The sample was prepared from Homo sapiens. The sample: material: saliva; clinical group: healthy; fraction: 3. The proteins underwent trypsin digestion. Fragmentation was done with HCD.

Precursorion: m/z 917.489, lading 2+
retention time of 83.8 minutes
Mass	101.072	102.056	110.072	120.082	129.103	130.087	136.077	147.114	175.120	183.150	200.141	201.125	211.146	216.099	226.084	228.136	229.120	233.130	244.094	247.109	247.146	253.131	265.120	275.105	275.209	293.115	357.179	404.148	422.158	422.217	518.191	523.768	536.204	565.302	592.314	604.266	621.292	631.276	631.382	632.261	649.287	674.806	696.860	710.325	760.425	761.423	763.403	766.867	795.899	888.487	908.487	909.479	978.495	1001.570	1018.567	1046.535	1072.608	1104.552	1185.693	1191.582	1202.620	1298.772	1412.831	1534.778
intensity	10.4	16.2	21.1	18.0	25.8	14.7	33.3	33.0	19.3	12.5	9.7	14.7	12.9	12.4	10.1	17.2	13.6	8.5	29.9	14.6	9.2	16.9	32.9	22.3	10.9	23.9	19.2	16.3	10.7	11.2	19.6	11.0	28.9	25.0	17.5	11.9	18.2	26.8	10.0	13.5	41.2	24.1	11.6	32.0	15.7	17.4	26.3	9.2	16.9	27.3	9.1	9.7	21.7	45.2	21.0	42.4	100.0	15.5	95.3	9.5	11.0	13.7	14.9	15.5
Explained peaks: y1 +K (147.114), y2 +K (275.209), y5 +NEL (631.382), y6 +E (760.425), y7 +Q (888.487), y8 +L (1001.570), y9 +A (1072.608), y10 +I (1185.693), y11 +I (1298.772), y12 +N (1412.831), b2 +EY (293.115), b3 +E (422.158), b4 +N (536.204), b5 +I (649.287), y1-H2O (129.103), y1-NH3 (130.087), b2-H2O (275.105), b3-H2O (404.148), b4-H2O (518.191), b5-H2O (631.276), b5-NH3 (632.261), a1 (102.056), a2 (265.120), a5 (621.292), prec-H2O^2 (908.487), int. NI-CO (200.141), int. EN-CO (216.099), int. EN-H2O (226.084), int. NI (228.136), int. EN (244.094), int. ENI (357.179), imm Q (101.072), imm Y (136.077)
Best match: EYENIIALQENELKK - almost certain
Modified residues: none
Formula: C81H132N20O28
Theoretical neutral mass: 1832.9520 Da
Intensity explained: 61%
Bonds covered: 11 of 14
Protein match: Nucleobindin-2 (NUCB2, P80303)
Protein positions: 349-363
Species: Homo sapiens